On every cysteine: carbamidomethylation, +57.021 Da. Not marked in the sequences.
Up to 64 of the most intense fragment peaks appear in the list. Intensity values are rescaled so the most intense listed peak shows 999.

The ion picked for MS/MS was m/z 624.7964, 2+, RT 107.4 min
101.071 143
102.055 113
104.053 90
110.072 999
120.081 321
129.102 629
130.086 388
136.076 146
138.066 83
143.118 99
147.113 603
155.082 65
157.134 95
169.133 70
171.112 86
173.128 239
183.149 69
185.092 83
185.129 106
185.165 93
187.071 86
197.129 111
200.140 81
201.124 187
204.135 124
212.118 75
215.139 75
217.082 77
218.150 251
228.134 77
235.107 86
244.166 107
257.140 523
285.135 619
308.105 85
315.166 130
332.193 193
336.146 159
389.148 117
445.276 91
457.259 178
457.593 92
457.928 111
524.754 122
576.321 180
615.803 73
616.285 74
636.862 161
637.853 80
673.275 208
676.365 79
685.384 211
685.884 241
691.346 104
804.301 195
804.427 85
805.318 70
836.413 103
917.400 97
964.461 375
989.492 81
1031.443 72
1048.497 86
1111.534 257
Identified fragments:
mz,ion
104.053,Imm-M
110.072,Imm-H
120.081,Imm-F
129.102,y1-H2O
130.086,y1-NH3
147.113,y1
200.140,y2-H2O
201.124,y2-NH3
218.150,y2
228.134,internal LN
257.140,a2
285.135,b2
308.105,internal FC
315.166,y3-NH3
332.193,y3
389.148,internal CID
445.276,y4
576.321,y5
616.285,parent-NH3^2
673.275,b5
691.346,y6
804.427,y7
917.400,b7
964.461,y8
1031.443,b8
1111.534,y9
Best candidate: HFCIDMLNAK (confidence 99%)
Chemical formula: C54H85N15O15S2 | Calculated mass: 1247.5791 Da | Precursor mass error: -0.7 ppm | Neutral mass: 1247.578 Da | Residues the ladder does not order: none

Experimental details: Sample source (organism): Homo sapiens. Fragmented by HCD.